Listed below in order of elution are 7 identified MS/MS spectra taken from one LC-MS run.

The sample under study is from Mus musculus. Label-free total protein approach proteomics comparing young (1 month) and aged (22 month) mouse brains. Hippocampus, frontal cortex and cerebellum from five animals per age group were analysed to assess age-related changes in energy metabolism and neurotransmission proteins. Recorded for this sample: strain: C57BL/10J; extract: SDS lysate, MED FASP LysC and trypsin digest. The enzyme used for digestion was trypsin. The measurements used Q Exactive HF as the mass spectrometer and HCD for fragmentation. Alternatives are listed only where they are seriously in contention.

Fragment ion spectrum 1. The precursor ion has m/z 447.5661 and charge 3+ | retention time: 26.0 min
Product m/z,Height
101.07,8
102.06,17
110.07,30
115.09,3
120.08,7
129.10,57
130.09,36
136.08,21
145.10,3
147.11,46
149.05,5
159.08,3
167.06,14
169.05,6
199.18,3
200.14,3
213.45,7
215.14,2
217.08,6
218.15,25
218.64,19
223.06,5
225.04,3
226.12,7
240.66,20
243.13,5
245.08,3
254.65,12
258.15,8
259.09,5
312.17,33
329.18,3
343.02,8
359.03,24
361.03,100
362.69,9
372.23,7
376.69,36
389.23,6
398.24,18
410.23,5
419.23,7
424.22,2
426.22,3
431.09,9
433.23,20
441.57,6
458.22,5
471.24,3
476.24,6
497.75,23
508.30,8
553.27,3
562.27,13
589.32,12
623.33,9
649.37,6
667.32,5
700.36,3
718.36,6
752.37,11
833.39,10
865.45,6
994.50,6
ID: TRLHDELEEAK (0.99)
Fragment annotation: 147.11 = y1+, 218.15 = y2+, 476.24 = y4+, 589.32 = y5+, 718.36 = y6+, 833.39 = y7+, 508.30 = b4+, 254.65 = b4++, 623.33 = b5+, 312.17 = b5++, 752.37 = b6+, 376.69 = b6++, 865.45 = b7+, 433.23 = b7++, 994.50 = b8+, 497.75 = b8++, 562.27 = b9++, 129.10 = y1-H2O+, 130.09 = y1-NH3+, 200.14 = y2-H2O+, 329.18 = y3-H2O+, 458.22 = y4-H2O+, 700.36 = y6-H2O+, 424.22 = b7-H2O++, 553.27 = b9-H2O++, 441.57 = precursor-H2O+++, 215.14 = EL-CO internal, 217.08 = DE-CO internal, 243.13 = EL internal, 245.08 = DE internal, 259.09 = EE internal, 102.06 = imm. E, 110.07 = imm. H

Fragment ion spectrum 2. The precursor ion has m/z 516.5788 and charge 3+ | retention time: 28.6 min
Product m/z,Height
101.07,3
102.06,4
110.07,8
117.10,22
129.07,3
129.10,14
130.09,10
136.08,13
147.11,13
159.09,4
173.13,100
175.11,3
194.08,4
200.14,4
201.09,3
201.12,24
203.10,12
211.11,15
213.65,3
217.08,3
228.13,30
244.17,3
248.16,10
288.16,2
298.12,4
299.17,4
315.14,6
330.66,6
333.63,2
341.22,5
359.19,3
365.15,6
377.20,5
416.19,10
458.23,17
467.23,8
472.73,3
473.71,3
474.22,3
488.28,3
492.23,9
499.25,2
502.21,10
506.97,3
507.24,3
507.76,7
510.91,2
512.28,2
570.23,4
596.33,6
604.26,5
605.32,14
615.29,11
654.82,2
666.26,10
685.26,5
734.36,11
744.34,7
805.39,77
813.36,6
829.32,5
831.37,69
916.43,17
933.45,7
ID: SGRSYHEEFNPPK (0.90)
Fragment annotation: 147.11 = y1+, 244.17 = y2+, 341.22 = y3+, 228.13 = y4++, 473.71 = b8++, 604.26 = b10++, 129.10 = y1-H2O+, 130.09 = y1-NH3+, 615.29 = y10-H2O++, 102.06 = imm. E, 110.07 = imm. H, 136.08 = imm. Y
Likely also present: VQAELDETK (2+), giving 248.16 = y2+, 299.17 = b3+, 377.20 = y3+, 492.23 = y4+, 605.32 = y5+, 734.36 = y6+, 805.39 = y7+, 933.45 = y8+

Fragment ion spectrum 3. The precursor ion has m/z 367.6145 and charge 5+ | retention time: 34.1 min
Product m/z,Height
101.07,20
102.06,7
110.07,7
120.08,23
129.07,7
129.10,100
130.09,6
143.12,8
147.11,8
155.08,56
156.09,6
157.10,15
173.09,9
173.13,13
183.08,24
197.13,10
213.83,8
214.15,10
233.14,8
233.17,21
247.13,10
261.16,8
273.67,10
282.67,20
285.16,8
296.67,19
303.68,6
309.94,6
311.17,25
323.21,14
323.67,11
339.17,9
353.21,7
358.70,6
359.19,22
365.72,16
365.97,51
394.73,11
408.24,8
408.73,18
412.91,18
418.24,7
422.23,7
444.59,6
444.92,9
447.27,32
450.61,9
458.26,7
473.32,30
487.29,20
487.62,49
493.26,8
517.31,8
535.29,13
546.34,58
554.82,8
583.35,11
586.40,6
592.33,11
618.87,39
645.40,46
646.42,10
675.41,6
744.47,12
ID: EAGVQIAGRHAVVVGRSK (0.90)
Fragment annotation: 147.11 = y1+, 447.27 = y4+, 546.34 = y5+, 273.67 = y5++, 645.40 = y6+, 323.21 = y6++, 744.47 = y7+, 583.35 = y11++, 618.87 = y12++, 412.91 = y12+++, 675.41 = y13++, 450.61 = y13+++, 129.10 = y1-H2O+, 130.09 = y1-NH3+, 183.08 = b2-H2O+, 339.17 = b4-H2O+, 102.06 = a1+, 173.09 = a2+, 285.16 = GVQ internal, 422.23 = AGRH internal, 101.07 = imm. Q, 110.07 = imm. H

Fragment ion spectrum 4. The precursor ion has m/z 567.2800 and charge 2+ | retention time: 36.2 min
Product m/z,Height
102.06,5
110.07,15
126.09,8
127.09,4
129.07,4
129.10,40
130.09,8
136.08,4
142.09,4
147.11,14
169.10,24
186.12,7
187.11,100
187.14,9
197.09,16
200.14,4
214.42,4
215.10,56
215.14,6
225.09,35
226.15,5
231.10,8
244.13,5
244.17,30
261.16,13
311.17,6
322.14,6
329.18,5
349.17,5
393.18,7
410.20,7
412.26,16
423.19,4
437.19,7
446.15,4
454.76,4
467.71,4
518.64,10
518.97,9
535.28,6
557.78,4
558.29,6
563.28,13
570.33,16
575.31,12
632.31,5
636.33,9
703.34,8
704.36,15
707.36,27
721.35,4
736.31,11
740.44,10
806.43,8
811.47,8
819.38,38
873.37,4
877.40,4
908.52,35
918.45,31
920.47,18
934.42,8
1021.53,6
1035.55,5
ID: DVVDESNINK picked at isotope +1 (0.90)
Fragment annotation: 147.11 = y1+, 261.16 = y2+, 575.31 = y5+, 704.36 = y6+, 819.38 = y7+, 918.45 = y8+, 215.10 = b2+, 129.10 = y1-H2O+, 130.09 = y1-NH3+, 244.13 = y2-NH3+, 558.29 = y5-NH3+, 197.09 = b2-H2O+, 187.11 = a2+, 446.15 = DESN internal, 102.06 = imm. E

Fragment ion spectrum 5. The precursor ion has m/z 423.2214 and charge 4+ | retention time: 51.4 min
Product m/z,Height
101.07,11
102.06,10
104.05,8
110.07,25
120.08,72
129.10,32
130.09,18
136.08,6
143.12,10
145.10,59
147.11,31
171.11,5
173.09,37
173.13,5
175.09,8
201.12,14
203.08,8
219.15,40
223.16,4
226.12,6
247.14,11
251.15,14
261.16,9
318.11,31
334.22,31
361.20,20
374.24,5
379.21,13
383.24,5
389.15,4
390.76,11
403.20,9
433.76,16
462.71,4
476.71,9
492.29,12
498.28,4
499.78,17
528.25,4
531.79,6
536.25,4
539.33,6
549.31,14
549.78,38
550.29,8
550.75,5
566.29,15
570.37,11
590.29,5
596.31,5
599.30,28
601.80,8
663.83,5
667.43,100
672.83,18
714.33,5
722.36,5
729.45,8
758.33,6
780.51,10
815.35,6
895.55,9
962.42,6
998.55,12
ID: VFVFPRESETDHVK (0.90)
Fragment annotation: 147.11 = y1+, 383.24 = y3+, 599.30 = y10++, 672.83 = y11++, 722.36 = y12++, 247.14 = b2+, 129.10 = y1-H2O+, 130.09 = y1-NH3+, 590.29 = y10-H2O++, 663.83 = y11-H2O++, 714.33 = b12-NH3++, 219.15 = a2+, 102.06 = imm. E, 110.07 = imm. H, 120.08 = imm. F
Likely also present: TAVCDIPPRGLK (3+), giving 173.09 = b2+, 570.37 = y5+, 667.43 = y6+, 780.51 = y7+, 998.55 = y9+

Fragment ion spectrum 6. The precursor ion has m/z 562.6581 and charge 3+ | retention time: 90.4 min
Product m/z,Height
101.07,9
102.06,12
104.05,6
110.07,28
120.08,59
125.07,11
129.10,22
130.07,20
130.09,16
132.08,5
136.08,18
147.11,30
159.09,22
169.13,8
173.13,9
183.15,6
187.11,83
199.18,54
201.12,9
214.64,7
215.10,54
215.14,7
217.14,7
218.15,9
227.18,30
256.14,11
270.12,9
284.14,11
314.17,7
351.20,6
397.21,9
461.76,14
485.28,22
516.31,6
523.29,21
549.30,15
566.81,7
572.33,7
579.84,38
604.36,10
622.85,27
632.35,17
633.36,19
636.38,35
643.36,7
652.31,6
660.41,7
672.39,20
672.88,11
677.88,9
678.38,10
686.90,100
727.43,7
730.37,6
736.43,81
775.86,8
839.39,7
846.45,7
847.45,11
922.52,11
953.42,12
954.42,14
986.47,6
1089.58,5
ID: DVVTLLAEGLRESRK (0.90)
Fragment annotation: 147.11 = y1+, 523.29 = y9++, 579.84 = y10++, 636.38 = y11++, 686.90 = y12++, 736.43 = y13++, 215.10 = b2+, 314.17 = b3+, 129.10 = y1-H2O+, 130.09 = y1-NH3+, 727.43 = y13-H2O++, 397.21 = b4-H2O+, 187.11 = a2+, 173.13 = VT-CO internal, 199.18 = LL-CO internal, 201.12 = VT internal, 215.14 = TL internal, 227.18 = LL internal, 102.06 = imm. E

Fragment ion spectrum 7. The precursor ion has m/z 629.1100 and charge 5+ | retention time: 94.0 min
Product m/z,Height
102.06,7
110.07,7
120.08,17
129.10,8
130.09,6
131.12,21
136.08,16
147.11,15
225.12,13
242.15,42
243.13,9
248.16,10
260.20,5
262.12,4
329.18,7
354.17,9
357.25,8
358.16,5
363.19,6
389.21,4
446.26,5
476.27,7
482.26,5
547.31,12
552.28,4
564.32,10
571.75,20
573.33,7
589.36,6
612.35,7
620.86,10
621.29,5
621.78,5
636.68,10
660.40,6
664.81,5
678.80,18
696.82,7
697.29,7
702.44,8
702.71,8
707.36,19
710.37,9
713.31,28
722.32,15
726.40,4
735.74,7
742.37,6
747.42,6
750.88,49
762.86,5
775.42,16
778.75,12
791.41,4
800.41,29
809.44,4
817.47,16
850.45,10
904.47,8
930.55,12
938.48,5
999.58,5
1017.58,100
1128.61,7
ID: NFHFVHSSADVDSVVSGTLRSAFEYGGQK (0.90)
Fragment annotation: 147.11 = y1+, 389.21 = y4+, 552.28 = y5+, 707.36 = y13++, 750.88 = y14++, 800.41 = y15++, 262.12 = b2+, 571.75 = b10++, 621.29 = b11++, 678.80 = b12++, 722.32 = b13++, 129.10 = y1-H2O+, 130.09 = y1-NH3+, 713.31 = b13-H2O++, 102.06 = imm. E, 110.07 = imm. H, 120.08 = imm. F, 136.08 = imm. Y
Likely also present: LQSLDLLLDTK (2+), giving 242.15 = b2+, 248.16 = y2+, 329.18 = b3+, 363.19 = y3+, 476.27 = y4+, 702.44 = y6+, 817.47 = y7+, 930.55 = y8+, 1017.58 = y9+